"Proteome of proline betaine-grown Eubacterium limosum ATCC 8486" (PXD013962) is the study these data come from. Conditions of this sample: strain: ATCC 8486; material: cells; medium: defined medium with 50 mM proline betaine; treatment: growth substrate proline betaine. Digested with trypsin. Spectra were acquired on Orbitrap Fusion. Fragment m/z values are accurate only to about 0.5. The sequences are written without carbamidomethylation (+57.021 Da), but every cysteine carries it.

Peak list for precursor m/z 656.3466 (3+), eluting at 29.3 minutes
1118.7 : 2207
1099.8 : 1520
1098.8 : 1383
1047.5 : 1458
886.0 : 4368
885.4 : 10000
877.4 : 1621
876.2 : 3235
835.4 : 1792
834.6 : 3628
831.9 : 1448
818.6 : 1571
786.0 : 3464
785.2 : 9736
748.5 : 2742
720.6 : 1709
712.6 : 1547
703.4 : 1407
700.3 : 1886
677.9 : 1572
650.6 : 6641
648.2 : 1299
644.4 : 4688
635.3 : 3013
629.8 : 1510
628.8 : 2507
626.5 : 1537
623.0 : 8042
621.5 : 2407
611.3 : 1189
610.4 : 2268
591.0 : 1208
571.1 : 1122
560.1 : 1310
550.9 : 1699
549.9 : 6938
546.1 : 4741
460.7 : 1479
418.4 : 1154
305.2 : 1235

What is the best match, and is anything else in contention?
TPTVEAIHAGLECGLISAK
ID confidence: almost certain
Could also be: nothing close

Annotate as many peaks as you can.
y3+: 305.2
y4+: 418.4
b9++: 460.7
b11++: 546.1
y11++: 560.1
b12++: 610.4
y18+++: 623.0
precursor-H2O+++: 650.6
b7+: 712.6
y14++: 720.6
y7+: 748.5
y15++: 785.2
b16++: 831.9
y16++: 834.6
y17++: 885.4
y10+: 1047.5
y11+: 1118.7

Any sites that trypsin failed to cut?
Missed cleavages: none.